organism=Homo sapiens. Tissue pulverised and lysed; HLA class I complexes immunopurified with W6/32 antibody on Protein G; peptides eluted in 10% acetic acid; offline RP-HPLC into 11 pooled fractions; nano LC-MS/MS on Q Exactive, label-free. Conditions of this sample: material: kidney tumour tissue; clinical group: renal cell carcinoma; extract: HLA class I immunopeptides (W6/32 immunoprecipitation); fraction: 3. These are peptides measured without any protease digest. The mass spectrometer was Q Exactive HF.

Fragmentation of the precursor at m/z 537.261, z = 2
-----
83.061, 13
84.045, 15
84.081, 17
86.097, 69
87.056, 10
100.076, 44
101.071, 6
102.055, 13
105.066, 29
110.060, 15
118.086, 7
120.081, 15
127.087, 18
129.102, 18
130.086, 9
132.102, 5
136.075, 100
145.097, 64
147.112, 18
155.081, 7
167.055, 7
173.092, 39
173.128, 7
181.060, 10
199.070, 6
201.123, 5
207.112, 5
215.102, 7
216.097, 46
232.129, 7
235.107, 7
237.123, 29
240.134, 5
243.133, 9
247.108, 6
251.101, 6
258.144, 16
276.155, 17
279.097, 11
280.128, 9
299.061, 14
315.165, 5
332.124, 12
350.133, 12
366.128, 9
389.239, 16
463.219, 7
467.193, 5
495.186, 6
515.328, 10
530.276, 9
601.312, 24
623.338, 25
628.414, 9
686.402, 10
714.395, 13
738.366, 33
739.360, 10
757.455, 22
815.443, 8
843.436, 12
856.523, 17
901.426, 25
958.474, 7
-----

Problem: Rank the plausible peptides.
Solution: ATYDSFLEK (secure)

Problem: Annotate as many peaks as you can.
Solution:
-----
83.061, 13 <unassigned>
84.045, 15 <E-H2O immonium>
84.081, 17 <K-NH3 immonium>
86.097, 69 <L/I immonium>
87.056, 10 <unassigned>
100.076, 44 <unassigned>
101.071, 6 <unassigned>
102.055, 13 <E immonium>
105.066, 29 <unassigned>
110.060, 15 <unassigned>
118.086, 7 <unassigned>
120.081, 15 <F immonium>
127.087, 18 <unassigned>
129.102, 18 <y1-H2O>
130.086, 9 <y1-NH3>
132.102, 5 <unassigned>
136.075, 100 <Y immonium>
145.097, 64 <a2>
147.112, 18 <y1>
155.081, 7 <b2-H2O>
167.055, 7 <unassigned>
173.092, 39 <b2>
173.128, 7 <unassigned>
181.060, 10 <unassigned>
199.070, 6 <unassigned>
201.123, 5 <unassigned>
207.112, 5 <internal-SF-CO>
215.102, 7 <unassigned>
216.097, 46 <unassigned>
232.129, 7 <unassigned>
235.107, 7 <internal-SF>
237.123, 29 <unassigned>
240.134, 5 <unassigned>
243.133, 9 <internal-LE>
247.108, 6 <unassigned>
251.101, 6 <internal-YD-CO>
258.144, 16 <y2-H2O>
276.155, 17 <y2>
279.097, 11 <internal-YD>
280.128, 9 <unassigned>
299.061, 14 <unassigned>
315.165, 5 <unassigned>
332.124, 12 <internal-DSF-H2O>
350.133, 12 <internal-DSF>
366.128, 9 <internal-YDS>
389.239, 16 <y3>
463.219, 7 <internal-DSFL>
467.193, 5 <unassigned>
495.186, 6 <unassigned>
515.328, 10 <unassigned>
530.276, 9 <unassigned>
601.312, 24 <unassigned>
623.338, 25 <y5>
628.414, 9 <unassigned>
686.402, 10 <unassigned>
714.395, 13 <unassigned>
738.366, 33 <y6>
739.360, 10 <unassigned>
757.455, 22 <unassigned>
815.443, 8 <unassigned>
843.436, 12 <unassigned>
856.523, 17 <unassigned>
901.426, 25 <y7>
958.474, 7 <unassigned>
-----

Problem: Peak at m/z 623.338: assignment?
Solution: m/z 623.338 is due to y5, that is, the last 5 residues (SFLEK), charge 1+.

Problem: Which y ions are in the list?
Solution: y1, y2, y3, y5, y6 and y7.

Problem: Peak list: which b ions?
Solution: b2.

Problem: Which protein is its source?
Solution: Actin remodeling regulator NHS (NHS, Q6T4R5), residues 757 to 765.